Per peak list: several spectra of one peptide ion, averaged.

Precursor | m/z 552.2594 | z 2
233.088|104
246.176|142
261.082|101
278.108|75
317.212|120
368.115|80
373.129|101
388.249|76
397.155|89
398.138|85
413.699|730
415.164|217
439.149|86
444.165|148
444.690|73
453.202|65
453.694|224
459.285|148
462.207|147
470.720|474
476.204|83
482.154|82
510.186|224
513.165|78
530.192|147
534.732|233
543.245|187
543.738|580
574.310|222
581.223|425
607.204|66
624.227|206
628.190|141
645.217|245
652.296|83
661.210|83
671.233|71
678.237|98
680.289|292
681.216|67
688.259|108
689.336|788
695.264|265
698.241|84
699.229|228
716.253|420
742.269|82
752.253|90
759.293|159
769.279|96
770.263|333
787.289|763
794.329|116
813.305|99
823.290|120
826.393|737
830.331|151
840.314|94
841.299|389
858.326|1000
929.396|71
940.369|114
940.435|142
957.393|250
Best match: YNHDDAAAVK
Conf.: 0.99
PTMs: none | Elemental formula: C47H70N14O17 | Monoisotopic mass: 1102.5043 Da | Share of listed intensity explained: 76%
Fragment ions: y2 (246.18), y3 (317.21), y4 (388.25), y5 (459.29), y6 (574.31), y7 (689.34), y8 (826.39), y8++ (413.70), y9 (940.44), y9++ (470.72), b2 (278.11), b3 (415.16), b4 (530.19), b5 (645.22), b6 (716.25), b7 (787.29), b8 (858.33), b9 (957.39), y9-NH3++ (462.21), b2-NH3 (261.08), b3-H2O (397.16), b3-NH3 (398.14), b4-NH3 (513.17), b5-NH3 (628.19), b6-H2O (698.24), b6-NH3 (699.23), b7-H2O (769.28), b7-NH3 (770.26), b8-H2O (840.31), b8-NH3 (841.30), b9-NH3 (940.37), a6 (688.26), a7 (759.29), a8 (830.33), a9 (929.40), parent-H2O++ (543.25), parent-NH3++ (543.74), int(HDD) (368.12), int(DDAA) (373.13), int(HDDA) (439.15), int(NHDD) (482.15)

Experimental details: Sample from Zea mays. Precursor fragmentation: CID.